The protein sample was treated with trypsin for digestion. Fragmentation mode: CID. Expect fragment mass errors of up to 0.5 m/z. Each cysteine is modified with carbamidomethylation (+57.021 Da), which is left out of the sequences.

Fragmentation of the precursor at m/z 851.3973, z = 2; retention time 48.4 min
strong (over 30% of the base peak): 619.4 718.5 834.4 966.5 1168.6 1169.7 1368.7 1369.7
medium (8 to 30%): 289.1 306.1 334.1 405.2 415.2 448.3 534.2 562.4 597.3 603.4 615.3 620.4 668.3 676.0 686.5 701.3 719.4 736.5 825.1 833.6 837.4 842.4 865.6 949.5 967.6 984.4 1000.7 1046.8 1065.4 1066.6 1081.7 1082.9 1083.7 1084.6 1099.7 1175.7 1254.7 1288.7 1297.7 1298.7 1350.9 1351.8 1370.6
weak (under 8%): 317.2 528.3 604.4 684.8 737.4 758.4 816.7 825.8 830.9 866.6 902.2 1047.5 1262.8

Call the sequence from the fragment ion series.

Precursor neutral mass is 1700.780 Da (m/z 851.3973, charge state 2+).

Reading the y ions from the C-terminus, with water plus a proton (19.018) as the start:
y(n) 448.3: +429.3 = a gap that this step does not resolve
y(n) 562.4: +114.1 = N
y(n) 619.4: +57.0 = G
y(n) 718.5: +99.1 = V
y(n) 865.6: +147.1 = F
y(n) 966.5: +100.9 = T
y(n) 1081.7: +115.2 = D
y(n) 1168.6: +86.9 = S
y(n) 1297.7: +129.1 = E
y(n) 1368.7: +71.0 = A
Delta (MH+ - last y): 333.1 = a gap that fits F + W, or M(+15.99) + W (order open)

b ions: N-terminus first, starting mass one proton (1.007):
b2 334.1: +333.1 = a gap that fits F + W, or M(+15.99) + W (order open)
b3 405.2: +71.1 = A
b4 534.2: +129.0 = E
b(n) 837.4: +303.2 = a gap that fits F + R, or M(+15.99) + R (order open)
b(n) 984.4: +147.0 = F
b(n) 1254.7: +270.3 = a gap that fits N + R (order open)
Subtracting water and the last b ion from MH+: 429.1 = a gap that this step does not resolve

Together the steps give <333.1>AESDTFVGN<429.3>, with each open stretch written as its mass.

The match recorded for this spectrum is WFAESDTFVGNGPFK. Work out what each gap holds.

WF accounts for the 333.1 gap (calc. 333.148).
GPFK accounts for the 429.3 gap (calc. 429.238).
The peptide's calculated mass is 1700.783 Da.

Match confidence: 99%
What each peak is:
- 448.3: y4
- 562.4: y5
- 619.4: y6
- 718.5: y7
- 865.6: y8
- 966.5: y9
- 1081.7: y10
- 1168.6: y11
- 1297.7: y12
- 1368.7: y13
- 684.8: y13 2+
- 758.4: y14 2+
- 334.1: b2
- 405.2: b3
- 534.2: b4
- 837.4: b7
- 984.4: b8
- 1254.7: b11
- 949.5: y9-NH3
- 317.2: b2-NH3
- 603.4: b5-H2O
- 306.1: a2
- 842.4: parent-H2O 2+
- 620.4: y6 isotope
- 719.4: y7 isotope
- 866.6: y8 isotope
- 967.6: y9 isotope
- 1169.7: y11 isotope
- 1298.7: y12 isotope
- 1369.7: y13 isotope